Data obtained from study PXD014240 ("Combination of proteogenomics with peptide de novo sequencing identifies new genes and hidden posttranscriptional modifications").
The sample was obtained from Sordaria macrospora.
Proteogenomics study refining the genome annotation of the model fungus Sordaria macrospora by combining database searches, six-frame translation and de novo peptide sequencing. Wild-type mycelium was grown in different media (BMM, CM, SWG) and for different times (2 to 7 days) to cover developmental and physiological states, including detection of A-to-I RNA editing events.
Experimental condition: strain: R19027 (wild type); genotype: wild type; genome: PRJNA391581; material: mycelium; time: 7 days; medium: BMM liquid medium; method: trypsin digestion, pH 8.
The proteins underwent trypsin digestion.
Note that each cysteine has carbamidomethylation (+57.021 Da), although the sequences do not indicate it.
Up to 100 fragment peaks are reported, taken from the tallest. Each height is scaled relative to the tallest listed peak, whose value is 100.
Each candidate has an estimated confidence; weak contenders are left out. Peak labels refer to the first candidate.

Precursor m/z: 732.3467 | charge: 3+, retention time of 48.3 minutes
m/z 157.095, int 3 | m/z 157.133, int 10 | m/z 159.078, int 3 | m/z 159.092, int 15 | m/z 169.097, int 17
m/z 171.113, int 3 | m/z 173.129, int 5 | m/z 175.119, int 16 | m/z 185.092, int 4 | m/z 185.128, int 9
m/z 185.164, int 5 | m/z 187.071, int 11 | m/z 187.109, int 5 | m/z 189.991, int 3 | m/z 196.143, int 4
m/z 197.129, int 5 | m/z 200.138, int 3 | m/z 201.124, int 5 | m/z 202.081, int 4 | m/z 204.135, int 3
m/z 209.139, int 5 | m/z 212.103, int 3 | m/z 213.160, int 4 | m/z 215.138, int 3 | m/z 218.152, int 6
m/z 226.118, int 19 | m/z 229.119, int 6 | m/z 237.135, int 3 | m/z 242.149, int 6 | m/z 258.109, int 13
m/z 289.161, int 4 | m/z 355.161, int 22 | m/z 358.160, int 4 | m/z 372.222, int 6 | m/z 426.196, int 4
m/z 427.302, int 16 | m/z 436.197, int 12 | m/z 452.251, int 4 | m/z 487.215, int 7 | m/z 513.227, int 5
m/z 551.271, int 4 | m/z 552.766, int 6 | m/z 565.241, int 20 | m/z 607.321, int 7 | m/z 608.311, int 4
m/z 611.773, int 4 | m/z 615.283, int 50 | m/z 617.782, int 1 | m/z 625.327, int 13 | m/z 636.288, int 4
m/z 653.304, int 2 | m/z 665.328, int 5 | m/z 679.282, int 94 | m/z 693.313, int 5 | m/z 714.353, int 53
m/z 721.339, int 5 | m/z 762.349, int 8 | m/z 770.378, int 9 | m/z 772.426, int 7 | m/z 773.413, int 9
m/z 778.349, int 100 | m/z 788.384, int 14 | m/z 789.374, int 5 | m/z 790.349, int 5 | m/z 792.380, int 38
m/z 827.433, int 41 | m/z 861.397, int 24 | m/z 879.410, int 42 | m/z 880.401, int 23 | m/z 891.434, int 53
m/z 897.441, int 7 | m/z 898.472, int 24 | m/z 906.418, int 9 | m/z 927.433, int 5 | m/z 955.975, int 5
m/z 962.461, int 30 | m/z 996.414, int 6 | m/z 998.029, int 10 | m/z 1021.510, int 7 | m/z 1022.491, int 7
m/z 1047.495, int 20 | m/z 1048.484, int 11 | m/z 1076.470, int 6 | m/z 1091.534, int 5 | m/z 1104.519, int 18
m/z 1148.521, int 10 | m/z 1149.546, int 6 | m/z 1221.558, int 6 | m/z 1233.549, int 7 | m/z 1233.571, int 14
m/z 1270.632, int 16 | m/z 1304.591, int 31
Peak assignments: y1+ +R = 175.12, y2+ +N = 289.16, y3+ +M[Oxidation] = 436.20, y4+ +E = 565.24, y5+ +N = 679.28, y6+ +V = 778.35, y7+ +L = 891.43, y8+ +A = 962.46, y10+ +GE = 1148.52, b2+ +AP = 169.10, b6+ = 636.29, b7+ +G = 693.31, b8+ +V = 792.38, b9+ +S = 879.41, b11+ +PA = 1047.50, b12+ +G = 1104.52, b12++ = 552.77, b13+ +E = 1233.57, b14+ +A = 1304.59, y5-CH4SO+ = 615.28, y6-CH4SO+ = 714.35, y7-CH4SO+ = 827.43, y8-CH4SO+ = 898.47, b9-H2O+ = 861.40, internal GV = 157.10, internal AL-CO = 157.13, internal PS = 185.09, internal AL = 185.13, internal LV-CO = 185.16, internal GE = 187.07, internal VS = 187.11, internal LV = 213.16, internal PAG = 226.12, internal AGE = 258.11, internal PAGE = 355.16, internal PAGEA = 426.20, immonium W = 159.09
ID: APSHWGGVSPAGEALVNEM[Oxidation]NR (99%)
Error: -1.9 ppm
Protein's organism: Sordaria macrospora
Order taken from the database: A1-P2, S3-G6, P10-A11